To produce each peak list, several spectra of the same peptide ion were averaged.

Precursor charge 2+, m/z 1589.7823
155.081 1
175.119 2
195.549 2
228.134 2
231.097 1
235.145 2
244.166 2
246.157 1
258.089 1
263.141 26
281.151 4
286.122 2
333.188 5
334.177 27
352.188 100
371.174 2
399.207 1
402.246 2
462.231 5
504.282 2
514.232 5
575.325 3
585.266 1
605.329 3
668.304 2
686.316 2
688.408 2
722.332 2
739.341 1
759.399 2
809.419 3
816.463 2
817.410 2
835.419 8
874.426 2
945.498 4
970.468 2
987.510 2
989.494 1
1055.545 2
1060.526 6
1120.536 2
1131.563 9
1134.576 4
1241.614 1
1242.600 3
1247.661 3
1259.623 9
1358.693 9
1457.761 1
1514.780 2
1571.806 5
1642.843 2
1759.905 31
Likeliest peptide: TETKDFLPGM[Oxidation]LDATAGGVVQADEQLLESAR
Confidence: 99%
Elemental formula: C135H220N36O50S; Calculated mass: 3177.5500 Da; Share of listed intensity explained: 25%
Peaks accounted for: 1358.69 (y_12), 1131.56 (y_10), 1259.62 (y_11), 835.42 (b_7), 1060.53 (y_9), 333.19 (y_3), 462.23 (y_4), 1571.81 (y_15), 945.50 (y_8), 1242.60 (y_11-NH3), 175.12 (y_1), 816.46 (y_7), 817.41 (b_7-H2O), 1642.84 (y_16), 722.33 (b_6), 504.28 (int KDFL), 1514.78 (y_14), 231.10 (b_2), 1457.76 (y_13), 1241.61 (y_11-H2O), 246.16 (y_2), 989.49 (b_9)

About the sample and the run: The sample was taken from Escherichia coli. Fragmentation = HCD.